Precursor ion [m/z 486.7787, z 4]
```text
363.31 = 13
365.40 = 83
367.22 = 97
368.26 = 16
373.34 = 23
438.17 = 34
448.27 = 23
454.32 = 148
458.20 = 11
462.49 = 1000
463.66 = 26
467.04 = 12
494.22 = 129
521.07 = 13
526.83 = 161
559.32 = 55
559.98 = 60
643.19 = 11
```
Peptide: [+229.1629]-HPPVS[+79.9663]PGK[+229.1629]TEK[+229.1629] (95%)
Elemental formula: C76[13C]12H146N18[15N]3O25P
Calculated mass: 1943.0850 Da
Error: +0.4 ppm
Explained intensity: 83%
Protein match: Ankyrin-2 (Ank2, Q8C8R3)
Species: Mus musculus
Observed mass: 1943.086 Da
Fragment annotation:
462.49,precursor-H3PO4++++
526.83,y10+++
494.22,y10-H3PO4+++ or y9+++
367.22,b1
365.40,b5-H3PO4++
559.32,y6++
373.34,y6+++
448.27,b9-H3PO4+++
368.26,b1 iso1

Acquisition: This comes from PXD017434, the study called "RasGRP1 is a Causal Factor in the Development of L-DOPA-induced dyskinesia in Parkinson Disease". The sample was taken from Mus musculus. Experimental condition: material: striatum; treatment: L-DOPA; extract: phosphopeptide enrichment (Fe-NTA). Cleavage enzyme: trypsin. The peptide ions were fragmented by CID; the mass spectrometer was Orbitrap Fusion. Fragment masses are of low resolution, good to about 0.5 m/z.